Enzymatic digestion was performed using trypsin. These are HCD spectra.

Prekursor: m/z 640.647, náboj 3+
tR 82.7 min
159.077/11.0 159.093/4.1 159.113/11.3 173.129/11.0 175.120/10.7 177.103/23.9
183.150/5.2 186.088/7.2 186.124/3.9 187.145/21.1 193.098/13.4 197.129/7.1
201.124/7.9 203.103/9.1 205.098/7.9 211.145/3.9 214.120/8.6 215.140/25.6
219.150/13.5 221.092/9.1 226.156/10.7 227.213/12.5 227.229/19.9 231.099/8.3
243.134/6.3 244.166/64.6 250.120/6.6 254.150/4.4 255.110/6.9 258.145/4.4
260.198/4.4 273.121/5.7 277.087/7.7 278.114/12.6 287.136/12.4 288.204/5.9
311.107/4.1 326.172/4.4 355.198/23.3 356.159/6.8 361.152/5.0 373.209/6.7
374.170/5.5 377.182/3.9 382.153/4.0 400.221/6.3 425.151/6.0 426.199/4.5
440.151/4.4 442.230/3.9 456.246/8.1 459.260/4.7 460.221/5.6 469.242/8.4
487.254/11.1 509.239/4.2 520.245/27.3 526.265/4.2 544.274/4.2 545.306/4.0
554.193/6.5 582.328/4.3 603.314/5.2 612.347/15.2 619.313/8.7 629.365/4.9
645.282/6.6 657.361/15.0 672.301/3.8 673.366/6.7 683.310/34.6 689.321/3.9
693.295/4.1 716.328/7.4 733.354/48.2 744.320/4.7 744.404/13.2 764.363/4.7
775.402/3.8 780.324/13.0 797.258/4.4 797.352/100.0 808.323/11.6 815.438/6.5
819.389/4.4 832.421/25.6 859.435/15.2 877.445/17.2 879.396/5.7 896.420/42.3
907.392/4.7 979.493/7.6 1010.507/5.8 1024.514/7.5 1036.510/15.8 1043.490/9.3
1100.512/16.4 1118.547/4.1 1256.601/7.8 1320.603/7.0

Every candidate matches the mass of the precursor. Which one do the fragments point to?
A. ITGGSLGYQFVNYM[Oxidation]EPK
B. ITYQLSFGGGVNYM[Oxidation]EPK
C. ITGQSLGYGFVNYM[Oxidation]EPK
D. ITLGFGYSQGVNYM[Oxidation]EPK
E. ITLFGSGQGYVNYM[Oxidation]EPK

C (ITGQSLGYGFVNYM[Oxidation]EPK). Count of matched b and y ions: 10 for A, 8 for B, 15 for C, 8 for D and 8 for E.

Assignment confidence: confident, 99%
Ions assigned: 797.352 y6, 244.166 y2, 733.354 y6-CH4SO, 896.420 y7, 683.310 y5, 520.245 y4, 215.140 b2, 832.421 y7-CH4SO, 177.103 int. GF-CO, 355.198 y3-H2O, 187.145 a2, 877.445 b9, 1100.512 y9, 1036.510 y9-CH4SO, 859.435 b9-H2O, 657.361 b7, 193.098 int. GY-CO, 780.324 y6-NH3, 278.114 int. NY, 287.136 int. TGQ, 487.254 b5, 173.129 int. SL-CO, 159.077 int. TG, 226.156 y2-H2O, 1043.490 y8, 221.092 int. GY, 619.313 y5-CH4SO, 214.120 int. VN, 469.242 b5-H2O, 456.246 y4-CH4SO, 201.124 int. SL, 205.098 int. GF, 1256.601 y11-CH4SO, 277.087 int. M[Oxidation]E, 979.493 y8-CH4SO, 1024.514 b10, 186.088 int. GQ, 197.129 b2-H2O, 1320.603 y11, 255.110 int. GQS-H2O, 373.209 y3, 250.120 int. NY-CO, 554.193 int. NYM[Oxidation]E, 400.221 b4, 425.151 int. NYM[Oxidation], 273.121 int. GQS, 879.396 y7-NH3, 374.170 int. TGQS, 629.365 a7, 459.260 a5, 440.151 int. YM[Oxidation]E, 254.150 b3-H2O, 258.145 int. SLG, 582.328 b6-H2O, 311.107 int. YM[Oxidation], 377.182 int. VNY, 186.124 int. VN-CO